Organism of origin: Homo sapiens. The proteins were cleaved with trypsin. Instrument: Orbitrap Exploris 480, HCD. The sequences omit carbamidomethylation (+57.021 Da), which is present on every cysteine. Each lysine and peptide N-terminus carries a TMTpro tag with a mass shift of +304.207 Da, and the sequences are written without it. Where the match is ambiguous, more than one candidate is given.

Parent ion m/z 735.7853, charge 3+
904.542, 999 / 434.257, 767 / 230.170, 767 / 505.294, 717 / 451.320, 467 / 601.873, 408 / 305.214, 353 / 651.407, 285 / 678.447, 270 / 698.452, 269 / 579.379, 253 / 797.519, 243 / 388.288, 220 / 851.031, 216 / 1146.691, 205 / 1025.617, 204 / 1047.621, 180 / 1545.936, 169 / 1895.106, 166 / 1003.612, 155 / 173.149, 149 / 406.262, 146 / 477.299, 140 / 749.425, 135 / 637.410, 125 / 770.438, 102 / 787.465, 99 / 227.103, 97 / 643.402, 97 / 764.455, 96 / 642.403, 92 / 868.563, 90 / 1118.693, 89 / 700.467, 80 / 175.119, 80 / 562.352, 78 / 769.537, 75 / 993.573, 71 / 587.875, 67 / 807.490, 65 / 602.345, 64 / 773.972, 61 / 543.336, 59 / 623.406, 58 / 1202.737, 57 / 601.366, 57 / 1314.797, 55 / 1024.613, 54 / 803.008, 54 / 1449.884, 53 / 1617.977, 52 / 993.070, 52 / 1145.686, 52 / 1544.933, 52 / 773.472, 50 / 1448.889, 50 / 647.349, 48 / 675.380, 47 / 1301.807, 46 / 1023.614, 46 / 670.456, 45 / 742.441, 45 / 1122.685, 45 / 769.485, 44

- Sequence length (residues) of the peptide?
  Its length is 12 residues.

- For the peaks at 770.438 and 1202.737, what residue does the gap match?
  The interval measures 432.299 and matches lysine (K) with a TMTpro tag, residue mass 432.302.

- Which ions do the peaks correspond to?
    451.32 y1 +K
  579.38 y2 +Q
  678.45 y3 +V
  807.49 y4 +E
  904.54 y5 +P
  1003.61 y6 +V
  851.03 y10²⁺
  434.26 b1 +E
  505.29 b2 +A
  602.35 b3 +P
  770.44 b5 +PA
  1202.74 b6 +K
  601.87 b6²⁺
  1301.81 b7 +V
  651.41 b7²⁺
  764.46 b9²⁺ +PE
  562.35 y2-NH3
  642.40 b7-H2O²⁺
  406.26 a1
  477.30 a2
  742.44 a5
  227.10 PE internal
  698.45 PPAK internal
  700.47 PAKV internal
  797.52 PPAKV internal
  305.21 tag ion

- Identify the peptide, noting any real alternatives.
  EAPPAKVPEVQK (confidence 99%)